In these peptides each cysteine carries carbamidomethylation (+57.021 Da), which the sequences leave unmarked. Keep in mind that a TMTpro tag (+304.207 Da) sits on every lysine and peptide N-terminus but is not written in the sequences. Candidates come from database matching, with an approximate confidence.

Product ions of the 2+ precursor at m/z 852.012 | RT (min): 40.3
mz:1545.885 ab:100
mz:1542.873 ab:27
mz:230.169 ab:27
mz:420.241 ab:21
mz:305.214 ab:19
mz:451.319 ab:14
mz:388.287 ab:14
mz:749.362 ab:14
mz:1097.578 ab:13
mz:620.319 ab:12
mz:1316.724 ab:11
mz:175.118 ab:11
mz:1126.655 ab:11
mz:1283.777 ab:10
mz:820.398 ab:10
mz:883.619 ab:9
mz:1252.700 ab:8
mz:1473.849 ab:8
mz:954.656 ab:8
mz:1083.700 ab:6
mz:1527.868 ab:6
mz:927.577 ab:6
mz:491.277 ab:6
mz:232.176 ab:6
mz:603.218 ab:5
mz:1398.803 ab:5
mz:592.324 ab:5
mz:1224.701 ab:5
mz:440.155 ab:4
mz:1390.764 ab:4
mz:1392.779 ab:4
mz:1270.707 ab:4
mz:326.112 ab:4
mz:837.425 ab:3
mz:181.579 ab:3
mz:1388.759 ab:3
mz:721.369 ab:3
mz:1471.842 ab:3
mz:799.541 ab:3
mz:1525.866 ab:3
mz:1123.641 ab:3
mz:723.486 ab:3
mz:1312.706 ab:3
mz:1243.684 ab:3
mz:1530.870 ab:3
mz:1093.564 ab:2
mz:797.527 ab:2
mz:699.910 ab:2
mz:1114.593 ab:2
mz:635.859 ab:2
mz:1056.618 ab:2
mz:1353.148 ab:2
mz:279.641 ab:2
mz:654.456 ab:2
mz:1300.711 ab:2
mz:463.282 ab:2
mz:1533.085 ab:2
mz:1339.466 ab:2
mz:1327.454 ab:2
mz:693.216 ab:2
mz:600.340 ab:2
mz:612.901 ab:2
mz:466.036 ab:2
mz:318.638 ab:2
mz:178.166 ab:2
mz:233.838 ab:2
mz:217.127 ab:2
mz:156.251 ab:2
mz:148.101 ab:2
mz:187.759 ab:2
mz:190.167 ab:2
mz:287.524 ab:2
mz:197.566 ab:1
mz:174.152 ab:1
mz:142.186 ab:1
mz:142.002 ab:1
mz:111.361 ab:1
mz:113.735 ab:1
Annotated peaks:
- 451.319: y1 +K
- 883.619: y2 +K
- 954.656: y3 +A
- 1083.700: y4 +E
- 1283.777: y6 +AE
- 420.241: b1 +D
- 491.277: b2 +A
- 620.319: b3 +E
- 749.362: b4 +E
- 820.398: b5 +A
- 1252.700: b6 +K
- 463.282: a2
- 592.324: a3
- 721.369: a4
- 1224.701: a6
- 305.214: whole tag
Candidate sequences:
- DAEEAKK (99%)
Chemical formula: C56[13C]21H130N12[15N]6O23 | Calculated monoisotopic mass: 1702.0083 Da | Intensity explained: 30% | Bond coverage: 6 of 6 | From protein: Alpha-1-antiproteinase (SERPINA1, P34955) | Measured neutral mass: 1702.009 Da

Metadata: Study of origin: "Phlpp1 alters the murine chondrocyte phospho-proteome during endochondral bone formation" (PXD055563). organism=Mus musculus. The enzyme used for digestion was trypsin. MS/MS acquired on Orbitrap Fusion Lumos.